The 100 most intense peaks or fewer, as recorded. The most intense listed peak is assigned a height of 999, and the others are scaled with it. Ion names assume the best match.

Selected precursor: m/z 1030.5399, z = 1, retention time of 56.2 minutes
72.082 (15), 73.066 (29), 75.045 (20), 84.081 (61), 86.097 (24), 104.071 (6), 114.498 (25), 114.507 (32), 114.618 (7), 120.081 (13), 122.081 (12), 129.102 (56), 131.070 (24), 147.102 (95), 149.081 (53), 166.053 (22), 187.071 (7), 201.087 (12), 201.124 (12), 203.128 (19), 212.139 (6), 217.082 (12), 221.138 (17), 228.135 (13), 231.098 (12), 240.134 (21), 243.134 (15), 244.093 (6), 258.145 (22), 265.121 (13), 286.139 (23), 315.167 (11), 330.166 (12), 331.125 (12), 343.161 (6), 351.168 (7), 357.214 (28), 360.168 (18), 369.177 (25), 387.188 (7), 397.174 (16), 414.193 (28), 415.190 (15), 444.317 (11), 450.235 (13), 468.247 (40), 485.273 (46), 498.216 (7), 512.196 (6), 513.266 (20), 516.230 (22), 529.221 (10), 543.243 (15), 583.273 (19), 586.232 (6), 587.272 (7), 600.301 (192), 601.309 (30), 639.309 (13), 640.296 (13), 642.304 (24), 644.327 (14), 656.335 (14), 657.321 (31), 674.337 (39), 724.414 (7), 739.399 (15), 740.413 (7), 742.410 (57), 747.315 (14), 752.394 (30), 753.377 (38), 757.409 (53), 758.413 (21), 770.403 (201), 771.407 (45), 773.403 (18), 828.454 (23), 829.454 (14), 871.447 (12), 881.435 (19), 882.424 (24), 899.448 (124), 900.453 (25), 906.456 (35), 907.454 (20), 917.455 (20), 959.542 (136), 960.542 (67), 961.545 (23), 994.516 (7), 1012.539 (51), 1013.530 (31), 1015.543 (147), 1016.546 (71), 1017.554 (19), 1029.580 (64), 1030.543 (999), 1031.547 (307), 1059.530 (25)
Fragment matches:
674.337  y6
773.403  y7
258.145  b2
357.214  b3
485.273  b4
600.301  b5
657.321  b6
770.403  b7
899.448  b8
243.134  y2-18
468.247  b4-17
583.273  b5-17
639.309  b6-18
640.296  b6-17
752.394  b7-18
753.377  b7-17
881.435  b8-18
882.424  b8-17
742.410  a7
1012.539  precursor-18
1030.543  precursor
286.139  int. DGI
343.161  int. VQD
72.082  Imm-V
84.081  Imm-K-17
86.097  Imm-L/I
601.309  b5 13C
771.407  b7 13C
900.453  b8 13C
1031.547  precursor 13C
Call: KEVQDGIEL
Estimated probability: 0.99
Modified residues: none | Elemental formula: C44H75N11O17 | Calculated mass: 1029.5342 Da | Error: -1.6 ppm | Explained intensity: 60% | Cleavages seen: 7 of 8 | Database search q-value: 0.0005

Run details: The sample was sourced from Homo sapiens. The sample: strain: HMy2.C1R transfected with HLA-B*40:02; material: B lymphoblastoid cells; extract: HLA class I-bound peptides (W6/32 immunoaffinity, acid elution). Protease: none. Data were collected with HCD fragmentation on Q Exactive.